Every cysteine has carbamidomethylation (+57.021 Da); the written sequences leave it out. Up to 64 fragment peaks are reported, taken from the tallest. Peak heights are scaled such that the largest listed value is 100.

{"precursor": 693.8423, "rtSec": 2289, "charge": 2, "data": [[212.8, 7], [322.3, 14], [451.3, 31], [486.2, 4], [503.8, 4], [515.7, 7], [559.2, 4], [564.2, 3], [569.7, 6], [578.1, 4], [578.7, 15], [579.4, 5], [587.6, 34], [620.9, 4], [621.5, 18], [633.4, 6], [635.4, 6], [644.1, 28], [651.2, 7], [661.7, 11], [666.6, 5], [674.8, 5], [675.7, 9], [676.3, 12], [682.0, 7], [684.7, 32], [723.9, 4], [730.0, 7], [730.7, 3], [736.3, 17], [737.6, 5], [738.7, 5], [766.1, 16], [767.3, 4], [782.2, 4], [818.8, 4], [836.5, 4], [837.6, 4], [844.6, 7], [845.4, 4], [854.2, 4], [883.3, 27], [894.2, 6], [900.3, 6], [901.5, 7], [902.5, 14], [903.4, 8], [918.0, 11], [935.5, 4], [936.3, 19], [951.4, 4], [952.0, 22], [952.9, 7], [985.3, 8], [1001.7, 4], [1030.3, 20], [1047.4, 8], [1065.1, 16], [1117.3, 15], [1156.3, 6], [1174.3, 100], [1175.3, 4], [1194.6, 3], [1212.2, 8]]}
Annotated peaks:
| m/z | ion |
|---|---|
| 322.3 | y2 |
| 451.3 | y3 |
| 564.2 | y4 |
| 736.3 | y6 |
| 883.3 | y7 |
| 1030.3 | y8 |
| 515.7 | y8++ |
| 1117.3 | y9 |
| 559.2 | y9++ |
| 1174.3 | y10 |
| 587.6 | y10++ |
| 644.1 | y11++ |
| 651.2 | b6 |
| 766.1 | b7 |
| 936.3 | b9 |
| 1156.3 | y10-H2O |
| 578.7 | y10-H2O++ |
| 486.2 | b5-H2O |
| 1047.4 | b10-H2O |
| 1194.6 | b11-H2O |
| 684.7 | prec-H2O++ |
| 1175.3 | y10 iso1 |
Hits:
1. VLGSM[Oxidation]FDGIEFR [near certain, 99%]
Molecular formula: C62H95N15O19S; Backbone bonds with an ion: 10 of 11; Organism: Trichococcus patagoniensis; Neutral mass: 1385.670 Da; Order not fixed by the main ion series: F11-R12

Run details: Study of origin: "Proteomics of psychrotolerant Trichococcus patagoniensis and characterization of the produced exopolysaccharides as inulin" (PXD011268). Sampled organism(s): Trichococcus patagoniensis. The study examines cold adaptation in the psychrotolerant bacterium Trichococcus patagoniensis, which grows best at 30 °C but can grow below 0 °C and produces exopolysaccharide in the cold. Proteomes of cells grown at 0 °C and 30 °C were compared in quadruplicate cultures. Each sample was split into 4 gel slices, and the exopolysaccharide was characterised. Experimental condition: strain: DSM 18806T; material: cells; treatment: growth at 30 °C; extract: French press lysate, in-gel tryptic digest; fraction: gel slice b. The proteins had been digested by trypsin. These are CID spectra acquired on LTQ Orbitrap. Fragments were measured at unit resolution, so match them within 0.5 m/z.